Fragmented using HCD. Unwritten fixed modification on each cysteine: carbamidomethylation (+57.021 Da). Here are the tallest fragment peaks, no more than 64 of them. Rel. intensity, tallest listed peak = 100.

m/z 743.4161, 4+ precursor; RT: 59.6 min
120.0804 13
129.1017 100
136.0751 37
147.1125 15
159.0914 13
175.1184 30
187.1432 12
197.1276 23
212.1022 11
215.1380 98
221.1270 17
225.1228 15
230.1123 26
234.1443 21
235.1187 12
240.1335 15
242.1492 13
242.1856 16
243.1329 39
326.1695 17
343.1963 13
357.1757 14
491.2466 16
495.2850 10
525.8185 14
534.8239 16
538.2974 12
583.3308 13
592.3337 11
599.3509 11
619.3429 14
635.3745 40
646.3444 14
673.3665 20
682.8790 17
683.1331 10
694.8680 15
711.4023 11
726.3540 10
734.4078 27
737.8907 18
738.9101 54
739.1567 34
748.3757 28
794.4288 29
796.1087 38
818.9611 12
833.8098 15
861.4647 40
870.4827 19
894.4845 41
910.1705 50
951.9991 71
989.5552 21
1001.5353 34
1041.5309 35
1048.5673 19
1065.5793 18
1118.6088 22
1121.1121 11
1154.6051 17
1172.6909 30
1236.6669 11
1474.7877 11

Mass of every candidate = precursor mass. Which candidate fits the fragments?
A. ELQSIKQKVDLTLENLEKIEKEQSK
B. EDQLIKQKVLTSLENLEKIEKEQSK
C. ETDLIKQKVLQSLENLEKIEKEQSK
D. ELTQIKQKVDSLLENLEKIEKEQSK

ELTQIKQKVDSLLENLEKIEKEQSK, option D.

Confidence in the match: secure
Annotated peaks: 129.1017 is y(1)-H2O, 215.1380 is a(2), 951.9991 is y(16)²⁺, 738.9101 is precursor-H2O⁴⁺, 910.1705 is y(23)³⁺, 894.4845 is y(15)²⁺, 861.4647 is y(7), 243.1329 is b(2), 796.1087 is y(20)³⁺, 739.1567 is precursor-NH3⁴⁺, 1001.5353 is y(17)²⁺, 794.4288 is y(13)²⁺, 748.3757 is y(6), 230.1123 is int. TQ, 1118.6088 is y(9), 234.1443 is y(2), 989.5552 is y(8), 673.3665 is y(11)²⁺, 870.4827 is b(15)²⁺, 737.8907 is y(12)²⁺, 1065.5793 is y(18)²⁺, 326.1695 is b(3)-H2O, 682.8790 is y(23)⁴⁺, 534.8239 is b(9)²⁺, 491.2466 is y(4), 242.1856 is int. IK, 833.8098 is y(21)³⁺, 225.1228 is b(2)-H2O, 147.1125 is y(1), 619.3429 is y(5), 357.1757 is int. LEN, 525.8185 is b(9)-H2O²⁺, 343.1963 is int. LTQ, 583.3308 is b(10)-H2O²⁺, 242.1492 is int. QI, 1474.7877 is y(12), 212.1022 is int. TQ-H2O, 1121.1121 is y(19)-NH3²⁺, 592.3337 is b(10)²⁺, 495.2850 is y(8)²⁺, 683.1331 is y(23)⁴⁺ 13C